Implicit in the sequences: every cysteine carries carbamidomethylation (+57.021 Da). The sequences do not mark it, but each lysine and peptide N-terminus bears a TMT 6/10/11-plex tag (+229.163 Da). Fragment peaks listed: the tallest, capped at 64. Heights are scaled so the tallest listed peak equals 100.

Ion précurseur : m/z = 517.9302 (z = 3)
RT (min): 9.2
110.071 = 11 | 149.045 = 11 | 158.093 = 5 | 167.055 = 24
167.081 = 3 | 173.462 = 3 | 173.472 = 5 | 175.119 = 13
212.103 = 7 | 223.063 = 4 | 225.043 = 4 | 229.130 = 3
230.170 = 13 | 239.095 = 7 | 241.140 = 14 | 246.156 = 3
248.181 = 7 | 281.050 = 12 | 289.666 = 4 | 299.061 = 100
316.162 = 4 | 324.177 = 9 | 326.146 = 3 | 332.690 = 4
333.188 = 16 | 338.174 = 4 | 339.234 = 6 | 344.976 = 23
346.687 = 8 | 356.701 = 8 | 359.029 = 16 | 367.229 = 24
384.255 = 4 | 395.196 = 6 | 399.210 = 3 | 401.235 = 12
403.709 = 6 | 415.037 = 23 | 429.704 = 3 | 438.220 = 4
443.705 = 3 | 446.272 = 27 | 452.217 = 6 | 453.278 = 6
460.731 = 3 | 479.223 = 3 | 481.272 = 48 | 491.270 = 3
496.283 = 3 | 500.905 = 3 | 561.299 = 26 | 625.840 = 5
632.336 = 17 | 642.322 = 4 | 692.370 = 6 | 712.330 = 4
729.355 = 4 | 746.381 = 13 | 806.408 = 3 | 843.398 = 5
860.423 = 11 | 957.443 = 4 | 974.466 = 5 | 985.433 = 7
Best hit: HNPNNNADISAR, firm, 99%
Formula: C60[13C]4H103N22[15N]O22 | Precursor error: -4.2 ppm | Share of listed intensity explained: 51% | Backbone bonds with an ion: 11 of 11 | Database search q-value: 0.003 | Precursor neutral mass: 1550.769 Da | Termini: one end was not made by the enzyme | Order taken from the database: none
Ion assignments:
110.071 → Imm-H
158.093 → y1-NH3
175.119 → y1
212.103 → int(NP)
229.130 → y2-NH3
230.170 → cleaved tag
241.140 → b2²⁺
246.156 → y2
289.666 → b3²⁺
316.162 → y3-NH3
326.146 → int(NPN)
333.188 → y3
338.174 → b4-NH3²⁺
339.234 → a1
346.687 → b4²⁺
367.229 → b1
395.196 → b5-NH3²⁺
403.709 → b5²⁺
446.272 → y4
452.217 → b6-NH3²⁺
453.278 → a2
460.731 → b6²⁺
479.223 → y9-NH3²⁺
481.272 → b2
561.299 → y5
632.336 → y6
692.370 → b4
729.355 → y7-NH3
746.381 → y7
806.408 → b5
843.398 → y8-NH3
860.423 → y8
957.443 → y9-NH3
974.466 → y9

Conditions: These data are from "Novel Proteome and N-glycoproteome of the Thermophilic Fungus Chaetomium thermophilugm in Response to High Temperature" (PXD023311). The sample material stems from Thermochaetoides thermophila. Experimental condition: strain: CGMCC 3.17990; material: mycelium; medium: CCM medium; time: 3 days growth; temperature: 30, 50 and 55 °C mixed in one TMT set; fraction: 4. For digestion, trypsin was used. Which instrument and fragmentation? Q Exactive Plus and HCD.